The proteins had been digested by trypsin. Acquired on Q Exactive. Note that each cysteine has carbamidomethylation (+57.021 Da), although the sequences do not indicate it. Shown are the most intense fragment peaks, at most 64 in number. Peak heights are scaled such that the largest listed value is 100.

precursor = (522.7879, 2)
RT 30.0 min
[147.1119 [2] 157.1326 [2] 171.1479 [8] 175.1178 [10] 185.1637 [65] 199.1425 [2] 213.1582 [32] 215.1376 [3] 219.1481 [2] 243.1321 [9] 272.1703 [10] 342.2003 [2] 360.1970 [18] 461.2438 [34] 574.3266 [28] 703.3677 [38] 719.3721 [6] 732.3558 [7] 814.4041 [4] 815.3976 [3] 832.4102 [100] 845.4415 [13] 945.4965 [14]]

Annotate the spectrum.
175.1178  y1+
185.1637  a2+
213.1582  b2+
215.1376  int(LT)
243.1321  int(LE)
342.2003  b3+
360.1970  y3+
461.2438  y4+
574.3266  y5+
703.3677  y6+
814.4041  y7-H2O+
832.4102  y7+
945.4965  y8+

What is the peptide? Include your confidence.
- VLEELTGQR	99%

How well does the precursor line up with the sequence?
Calc. m/z 522.7878, error +0.1 ppm.

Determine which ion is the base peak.
Peak at m/z 832.4102, assigned y7+: the last 7 residues (EELTGQR), charge 1+.

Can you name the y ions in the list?
y1, y3, y4, y5, y6, y7 and y8.